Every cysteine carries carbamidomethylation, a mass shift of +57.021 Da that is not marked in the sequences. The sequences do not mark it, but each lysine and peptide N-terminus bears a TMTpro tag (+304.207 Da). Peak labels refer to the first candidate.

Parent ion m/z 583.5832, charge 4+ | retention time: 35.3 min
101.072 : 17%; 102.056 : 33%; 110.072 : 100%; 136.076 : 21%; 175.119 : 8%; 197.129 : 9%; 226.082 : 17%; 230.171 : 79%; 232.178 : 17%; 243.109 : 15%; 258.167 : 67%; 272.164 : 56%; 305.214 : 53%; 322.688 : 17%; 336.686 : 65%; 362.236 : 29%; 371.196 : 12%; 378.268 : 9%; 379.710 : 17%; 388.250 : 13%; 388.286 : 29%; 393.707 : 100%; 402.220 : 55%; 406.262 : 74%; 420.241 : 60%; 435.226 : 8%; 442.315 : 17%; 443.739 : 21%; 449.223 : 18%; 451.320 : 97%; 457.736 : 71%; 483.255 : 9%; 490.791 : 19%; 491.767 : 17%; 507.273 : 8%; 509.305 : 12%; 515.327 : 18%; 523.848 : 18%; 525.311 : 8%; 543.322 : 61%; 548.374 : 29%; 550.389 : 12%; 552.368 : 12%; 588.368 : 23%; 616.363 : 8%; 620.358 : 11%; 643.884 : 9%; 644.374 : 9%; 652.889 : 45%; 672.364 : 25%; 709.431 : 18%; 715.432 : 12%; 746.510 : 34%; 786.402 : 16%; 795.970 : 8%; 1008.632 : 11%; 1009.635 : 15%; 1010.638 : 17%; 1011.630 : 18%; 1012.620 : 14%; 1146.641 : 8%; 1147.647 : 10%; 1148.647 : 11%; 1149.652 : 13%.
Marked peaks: 101.072 imm Q, 102.056 imm E, 110.072 imm H, 136.076 imm Y, 243.109 NQ internal, 272.164 b2(2+), 305.214 tag ion, 336.686 b3(2+), 378.268 a1, 393.707 b4(2+), 406.262 b1, 442.315 y2(2+), 449.223 b5-17(2+), 451.320 y1, 457.736 b5(2+), 515.327 a2, 523.848 y3(2+), 525.311 b2-18, 543.322 b2, 588.368 y4(2+), 643.884 y5-18(2+), 644.374 a3, 652.889 y5(2+), 672.364 b3, 709.431 y6(2+), 786.402 b4
Candidate sequences:
#1 THENQIEEYKK	high, 99%
Modified residues: only the fixed ones
Elemental formula: C85[13C]21H170N20[15N]6O31
Theoretical neutral mass: 2330.3052 Da
Precursor mass error: -0.6 ppm
Intensity explained: 56%
Backbone bonds with an ion: 10 of 10
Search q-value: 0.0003
Neutral mass: 2330.304 Da
Order not fixed by the main ion series: none

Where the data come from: Biological source: Arabidopsis thaliana. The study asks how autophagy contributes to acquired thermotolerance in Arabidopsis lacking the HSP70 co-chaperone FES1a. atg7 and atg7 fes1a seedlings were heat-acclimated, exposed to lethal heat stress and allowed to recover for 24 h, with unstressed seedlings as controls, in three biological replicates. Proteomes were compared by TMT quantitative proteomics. The sample: material: seedlings; medium: MS solid medium. Digestion was done with trypsin. Spectra from Q Exactive HF, fragmentation method HCD.